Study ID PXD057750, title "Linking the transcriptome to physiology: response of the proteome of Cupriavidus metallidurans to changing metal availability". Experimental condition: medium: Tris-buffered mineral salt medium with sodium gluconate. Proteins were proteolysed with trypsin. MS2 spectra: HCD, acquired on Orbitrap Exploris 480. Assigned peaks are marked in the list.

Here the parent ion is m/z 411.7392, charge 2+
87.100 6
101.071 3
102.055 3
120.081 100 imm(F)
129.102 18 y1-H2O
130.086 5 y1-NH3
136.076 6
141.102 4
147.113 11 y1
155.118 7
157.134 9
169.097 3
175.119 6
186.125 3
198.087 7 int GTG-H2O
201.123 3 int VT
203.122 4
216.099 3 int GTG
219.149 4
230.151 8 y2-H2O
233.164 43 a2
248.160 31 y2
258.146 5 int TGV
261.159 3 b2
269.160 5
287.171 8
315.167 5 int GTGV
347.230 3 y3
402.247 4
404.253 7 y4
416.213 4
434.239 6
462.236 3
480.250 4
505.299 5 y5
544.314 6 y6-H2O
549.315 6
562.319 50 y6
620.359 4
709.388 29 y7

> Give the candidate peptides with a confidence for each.
- LFGTGVTK, probability 99%

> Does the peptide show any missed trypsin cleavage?
None present.

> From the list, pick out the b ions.
b2.

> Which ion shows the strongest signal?
The peak at m/z 120.081 is the ion imm(F), which here means the immonium ion of phenylalanine.